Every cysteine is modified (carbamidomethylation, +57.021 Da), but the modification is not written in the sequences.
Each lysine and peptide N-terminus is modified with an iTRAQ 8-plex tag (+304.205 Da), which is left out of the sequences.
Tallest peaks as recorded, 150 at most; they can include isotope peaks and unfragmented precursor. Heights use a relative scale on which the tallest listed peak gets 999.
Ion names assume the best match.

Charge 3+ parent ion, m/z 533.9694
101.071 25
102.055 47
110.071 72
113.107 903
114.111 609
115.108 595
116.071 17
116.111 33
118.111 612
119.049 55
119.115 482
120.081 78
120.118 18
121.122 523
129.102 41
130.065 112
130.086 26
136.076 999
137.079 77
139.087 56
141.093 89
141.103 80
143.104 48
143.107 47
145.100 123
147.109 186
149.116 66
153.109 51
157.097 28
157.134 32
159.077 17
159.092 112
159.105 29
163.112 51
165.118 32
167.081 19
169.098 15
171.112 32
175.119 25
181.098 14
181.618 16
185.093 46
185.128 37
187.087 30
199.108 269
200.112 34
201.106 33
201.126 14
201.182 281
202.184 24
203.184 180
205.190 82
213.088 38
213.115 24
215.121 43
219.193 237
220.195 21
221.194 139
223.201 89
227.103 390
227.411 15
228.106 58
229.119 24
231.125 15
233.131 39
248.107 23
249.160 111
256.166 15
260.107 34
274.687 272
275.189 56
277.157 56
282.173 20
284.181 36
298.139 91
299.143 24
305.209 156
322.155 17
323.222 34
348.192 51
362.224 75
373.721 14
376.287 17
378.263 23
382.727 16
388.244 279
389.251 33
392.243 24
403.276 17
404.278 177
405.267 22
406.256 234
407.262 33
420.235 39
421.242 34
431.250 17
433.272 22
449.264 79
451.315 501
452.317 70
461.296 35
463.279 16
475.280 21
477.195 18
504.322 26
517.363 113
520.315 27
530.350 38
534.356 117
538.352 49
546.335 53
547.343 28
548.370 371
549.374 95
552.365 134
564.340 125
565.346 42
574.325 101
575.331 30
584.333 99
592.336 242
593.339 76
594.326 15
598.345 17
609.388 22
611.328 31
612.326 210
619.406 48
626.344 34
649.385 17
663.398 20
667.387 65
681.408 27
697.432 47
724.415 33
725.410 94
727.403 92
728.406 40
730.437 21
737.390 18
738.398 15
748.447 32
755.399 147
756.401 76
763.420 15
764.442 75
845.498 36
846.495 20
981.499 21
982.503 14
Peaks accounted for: 451.315 is y1 +K, 548.370 is y2 +P, 274.687 is y2^2+, 619.406 is y3 +A, 748.447 is y4 +E, 845.498 is y5 +P, 406.256 is b1 +T, 592.336 is b2 +W, 755.399 is b3 +Y, 981.499 is b5 +PE, 730.437 is y4-H2O, 574.325 is b2-H2O, 737.390 is b3-H2O, 378.263 is a1, 564.340 is a2, 727.403 is a3, 298.139 is int. PEA, 102.055 is E immonium, 136.076 is Y immonium, 159.092 is W immonium, 305.209 is intact tag, 113.107 is reporter, 114.111 is reporter, 115.108 is reporter, 116.111 is reporter, 118.111 is reporter, 119.115 is reporter, 120.118 is reporter, 121.122 is reporter, 137.079 is Y immonium isotope, 275.189 is y2^2+ isotope, 299.143 is int. PEA isotope, 407.262 is b1 isotope, 452.317 is y1 isotope, 549.374 is y2 isotope, 565.346 is a2 isotope, 575.331 is b2-H2O isotope, 593.339 is b2 isotope, 728.406 is a3 isotope, 738.398 is b3-H2O isotope, 756.401 is b3 isotope, 846.495 is y5 isotope, 982.503 is b5 isotope
Sequence: TWYPEAPK
Probability correct: 0.99
Modifications: only the fixed ones | Error: -3.4 ppm | Share of listed intensity explained: 56% | Cleavages seen: 7 of 7 | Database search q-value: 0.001 | Precursor neutral mass: 1598.886 Da | Stretches of unproven order: none

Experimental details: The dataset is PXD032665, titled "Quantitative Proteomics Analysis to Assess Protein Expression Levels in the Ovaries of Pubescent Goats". organism=Capra hircus. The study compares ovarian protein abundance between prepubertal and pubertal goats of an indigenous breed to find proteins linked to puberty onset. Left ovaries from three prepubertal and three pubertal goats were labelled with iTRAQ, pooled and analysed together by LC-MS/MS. Digested with trypsin. Which instrument? Q Exactive HF.